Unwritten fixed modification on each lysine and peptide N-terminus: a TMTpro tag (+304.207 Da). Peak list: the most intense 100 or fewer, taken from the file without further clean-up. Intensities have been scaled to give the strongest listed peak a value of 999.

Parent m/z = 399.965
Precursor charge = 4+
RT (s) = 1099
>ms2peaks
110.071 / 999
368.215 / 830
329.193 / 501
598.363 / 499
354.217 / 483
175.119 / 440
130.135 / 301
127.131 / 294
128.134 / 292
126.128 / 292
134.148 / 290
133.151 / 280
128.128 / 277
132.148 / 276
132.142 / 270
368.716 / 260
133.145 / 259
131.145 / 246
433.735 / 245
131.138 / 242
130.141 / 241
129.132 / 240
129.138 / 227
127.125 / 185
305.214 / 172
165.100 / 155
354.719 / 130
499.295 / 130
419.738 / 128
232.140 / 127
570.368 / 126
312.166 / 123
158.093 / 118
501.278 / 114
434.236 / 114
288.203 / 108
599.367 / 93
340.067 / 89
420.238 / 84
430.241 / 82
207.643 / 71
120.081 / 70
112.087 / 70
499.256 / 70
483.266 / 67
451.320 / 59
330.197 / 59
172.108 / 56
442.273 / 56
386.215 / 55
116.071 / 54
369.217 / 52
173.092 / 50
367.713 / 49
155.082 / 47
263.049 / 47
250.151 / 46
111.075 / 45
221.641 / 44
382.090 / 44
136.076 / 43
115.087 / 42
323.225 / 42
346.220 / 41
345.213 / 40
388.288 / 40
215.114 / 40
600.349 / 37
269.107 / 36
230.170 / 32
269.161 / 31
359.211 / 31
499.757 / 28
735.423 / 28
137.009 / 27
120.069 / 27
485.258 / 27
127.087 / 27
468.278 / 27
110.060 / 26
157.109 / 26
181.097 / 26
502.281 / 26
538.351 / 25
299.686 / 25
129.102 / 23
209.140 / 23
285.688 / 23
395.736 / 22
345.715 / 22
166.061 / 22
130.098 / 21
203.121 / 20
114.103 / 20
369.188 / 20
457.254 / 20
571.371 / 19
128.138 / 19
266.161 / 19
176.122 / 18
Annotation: 110.071 is imm(H), 368.215 is b4^2+, 329.193 is y3, 598.363 is b3, 175.119 is y1, 130.135 is tag reporter, 127.131 is tag reporter, 128.134 is tag reporter, 126.128 is tag reporter, 134.148 is tag reporter, 133.151 is tag reporter, 128.128 is tag reporter, 132.148 is tag reporter, 132.142 is tag reporter, 368.716 is b4^2+ isotope, 133.145 is tag reporter, 131.145 is tag reporter, 433.735 is b5^2+, 131.138 is tag reporter, 130.141 is tag reporter, 129.132 is tag reporter, 129.138 is tag reporter, 127.125 is tag reporter, 305.214 is tag ion, 165.100 is y3^2+, 499.295 is b2, 232.140 is y2, 570.368 is a3, 312.166 is y3-17, 158.093 is y1-17, 501.278 is y5, 434.236 is b5^2+ isotope, 599.367 is b3 isotope, 430.241 is y4, 112.087 is imm(R-17), 499.256 is b6^2+, 483.266 is y5-18, 330.197 is y3 isotope, 442.273 is b1, 369.217 is b4^2+ 2nd isotope, 173.092 is int(AT), 155.082 is int(PG), 250.151 is b2^2+, 111.075 is imm(H) isotope, 221.641 is b1^2+, 215.114 is y2-17, 600.349 is y6, 269.107 is int(HM), 359.211 is b4-18^2+, 499.757 is b6^2+ isotope, 735.423 is b4, 127.087 is int(PG-28), 157.109 is y1-18, 502.281 is y5 isotope, 299.686 is b3^2+, 571.371 is a3 isotope, 128.138 is tag reporter, 176.122 is y1 isotope
Peptide candidates:
- HGVHMMVATPGR (prob. 99%)
Modified residues: only the fixed ones | Monoisotopic mass: 1595.8349 Da | Protein: Probable ATP-dependent RNA helicase DDX41 (DDX41, Q9UJV9) | Species: Homo sapiens | Residues whose order the peaks leave open: none

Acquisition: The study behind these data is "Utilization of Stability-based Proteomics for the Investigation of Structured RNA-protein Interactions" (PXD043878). The sample under study is from Homo sapiens. Sample conditions: strain: LNCaP; material: nuclear lysate. The enzyme used for digestion was trypsin. How were the spectra acquired? On Orbitrap Exploris 480, using HCD.